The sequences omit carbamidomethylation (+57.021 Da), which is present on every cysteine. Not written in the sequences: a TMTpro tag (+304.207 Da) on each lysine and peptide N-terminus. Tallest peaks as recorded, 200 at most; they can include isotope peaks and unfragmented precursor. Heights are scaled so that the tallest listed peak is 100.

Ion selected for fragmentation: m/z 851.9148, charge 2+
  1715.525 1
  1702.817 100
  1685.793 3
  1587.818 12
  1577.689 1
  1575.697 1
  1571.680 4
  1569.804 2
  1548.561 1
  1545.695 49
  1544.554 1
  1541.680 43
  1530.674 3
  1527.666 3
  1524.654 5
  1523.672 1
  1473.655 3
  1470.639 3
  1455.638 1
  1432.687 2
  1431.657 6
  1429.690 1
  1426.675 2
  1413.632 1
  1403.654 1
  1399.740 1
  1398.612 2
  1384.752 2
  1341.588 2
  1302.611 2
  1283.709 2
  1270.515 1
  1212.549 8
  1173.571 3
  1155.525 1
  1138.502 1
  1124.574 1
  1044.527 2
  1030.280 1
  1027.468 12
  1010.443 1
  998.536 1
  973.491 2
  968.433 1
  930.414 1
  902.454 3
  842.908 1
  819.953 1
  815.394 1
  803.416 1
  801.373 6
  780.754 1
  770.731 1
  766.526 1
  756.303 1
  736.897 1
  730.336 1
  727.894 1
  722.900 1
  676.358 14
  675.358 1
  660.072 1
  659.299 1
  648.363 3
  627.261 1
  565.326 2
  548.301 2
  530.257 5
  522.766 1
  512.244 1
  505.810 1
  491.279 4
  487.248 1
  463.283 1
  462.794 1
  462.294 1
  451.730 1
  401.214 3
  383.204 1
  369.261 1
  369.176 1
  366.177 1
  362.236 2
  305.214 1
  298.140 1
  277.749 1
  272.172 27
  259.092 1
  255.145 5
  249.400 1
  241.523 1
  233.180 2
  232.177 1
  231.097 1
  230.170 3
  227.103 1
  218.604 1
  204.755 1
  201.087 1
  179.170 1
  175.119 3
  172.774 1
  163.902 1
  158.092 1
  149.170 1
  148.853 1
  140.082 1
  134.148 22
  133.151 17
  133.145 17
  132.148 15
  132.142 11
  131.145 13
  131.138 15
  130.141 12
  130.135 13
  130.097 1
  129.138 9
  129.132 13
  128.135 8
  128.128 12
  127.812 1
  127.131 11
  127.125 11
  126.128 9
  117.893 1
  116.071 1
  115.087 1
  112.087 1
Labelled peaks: 112.087 = immonium R-NH3, 126.128 = reporter ion, 127.125 = reporter ion, 127.131 = reporter ion, 128.128 = reporter ion, 128.135 = reporter ion, 129.132 = reporter ion, 129.138 = reporter ion, 130.135 = reporter ion, 130.141 = reporter ion, 131.138 = reporter ion, 131.145 = reporter ion, 132.142 = reporter ion, 132.148 = reporter ion, 133.145 = reporter ion, 133.151 = reporter ion, 134.148 = reporter ion, 158.092 = y1-NH3+, 175.119 = y1+, 255.145 = y2-NH3+, 272.172 = y2+, 298.140 = int PEA, 305.214 = intact tag, 362.236 = b1+, 369.176 = int PEAA, 383.204 = y3-H2O+, 401.214 = y3+, 463.283 = a2+, 491.279 = b2+, 512.244 = y4-H2O+, 530.257 = y4+, 548.301 = b3+, 627.261 = int PEAAEE, 648.363 = a4+, 659.299 = y5+, 676.358 = b4+, 730.336 = y6+, 801.373 = y7+, 842.908 = parent-H2O++, 902.454 = b6+, 930.414 = y8+, 973.491 = b7+, 1010.443 = y9-NH3+, 1027.468 = y9+, 1044.527 = b8+, 1138.502 = y10-NH3+, 1155.525 = y10+, 1173.571 = b9+, 1212.549 = y11+, 1302.611 = b10+, 1341.588 = y12+, 1403.654 = a11+, 1431.657 = b11+, 1702.817 = parent+
First choice: GEGQPEAAEEEPR 99%
Theoretical neutral mass: 1701.8130 Da
Precursor error: +1.2 ppm
Matched intensity: 70%
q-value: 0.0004
From protein: Matrix-remodeling-associated protein 7 isoform X1 (MXRA7, A0A9F2WC86)
Precursor neutral mass: 1701.815 Da
Residues the ladder does not order: none

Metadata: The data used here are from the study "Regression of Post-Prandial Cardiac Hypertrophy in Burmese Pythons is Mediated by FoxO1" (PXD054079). Organism: Python bivittatus. Sample details: material: heart ventricle tissue; mixed: pooled feeding timepoints (TMT multiplex). The protein sample was treated with trypsin for digestion. The instrument in this experiment was Q Exactive HF-X. The peak lists were processed by MaxQuant, which moves fragments of known charge to their 1+ m/z.